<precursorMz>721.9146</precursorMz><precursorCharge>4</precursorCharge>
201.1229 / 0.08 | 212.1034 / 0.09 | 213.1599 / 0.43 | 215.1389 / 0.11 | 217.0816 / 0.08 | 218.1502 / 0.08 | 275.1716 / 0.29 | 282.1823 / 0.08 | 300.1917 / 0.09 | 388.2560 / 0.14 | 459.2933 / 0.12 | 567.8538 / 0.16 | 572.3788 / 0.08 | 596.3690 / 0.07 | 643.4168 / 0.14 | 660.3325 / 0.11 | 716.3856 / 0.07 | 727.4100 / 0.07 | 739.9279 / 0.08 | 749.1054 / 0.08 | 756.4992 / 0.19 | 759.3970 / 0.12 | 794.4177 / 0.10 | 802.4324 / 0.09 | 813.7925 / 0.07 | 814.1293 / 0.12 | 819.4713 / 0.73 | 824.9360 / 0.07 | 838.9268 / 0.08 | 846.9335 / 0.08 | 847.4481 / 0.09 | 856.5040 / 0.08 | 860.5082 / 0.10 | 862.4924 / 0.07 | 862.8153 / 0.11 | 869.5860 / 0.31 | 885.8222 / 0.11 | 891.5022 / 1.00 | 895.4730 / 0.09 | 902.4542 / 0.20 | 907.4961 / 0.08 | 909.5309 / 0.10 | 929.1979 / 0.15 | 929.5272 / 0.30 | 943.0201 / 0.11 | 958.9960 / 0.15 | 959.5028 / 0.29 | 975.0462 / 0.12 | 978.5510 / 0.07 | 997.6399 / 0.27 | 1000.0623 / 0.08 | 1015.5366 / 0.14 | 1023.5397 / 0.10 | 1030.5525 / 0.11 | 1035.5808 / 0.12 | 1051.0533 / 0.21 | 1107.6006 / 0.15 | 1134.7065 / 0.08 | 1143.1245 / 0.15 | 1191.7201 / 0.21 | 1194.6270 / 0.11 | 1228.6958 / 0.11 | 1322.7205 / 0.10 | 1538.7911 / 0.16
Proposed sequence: VLSEPNPRPVFGIC[+71.0371]LGHQLLALAIGAK
How sure: moderate
Alternative assignments: none
Annotation: 891.5022 -> y25^3+, 819.4713 -> y23^3+, 213.1599 -> b2, 869.5860 -> y9, 929.5272 -> y26^3+ isotope, 275.1716 -> y3, 997.6399 -> y10, 1191.7201 -> y12, 756.4992 -> y8, 567.8538 -> y11^2+, 929.1979 -> y26^3+, 388.2560 -> y4, 643.4168 -> y7, 459.2933 -> y5, 1228.6958 -> y23^2+, 212.1034 -> internal PN, 300.1917 -> b3, 282.1823 -> b3-H2O, 749.1054 -> y21^3+, 218.1502 -> y2, 1134.7065 -> y11, 739.9279 -> y14^2+, 572.3788 -> y6, 217.0816 -> internal SE, 201.1229 -> y2-NH3, 596.3690 -> y12^2+, 862.4924 -> y24^3+

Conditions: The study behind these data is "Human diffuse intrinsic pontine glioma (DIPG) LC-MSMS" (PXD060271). Biological source: Homo sapiens. Sample details: material: cells; extract: anti-Flag immunoprecipitation. For digestion, trypsin was used. For these measurements the instrument was Q Exactive HF and fragmentation was done by HCD.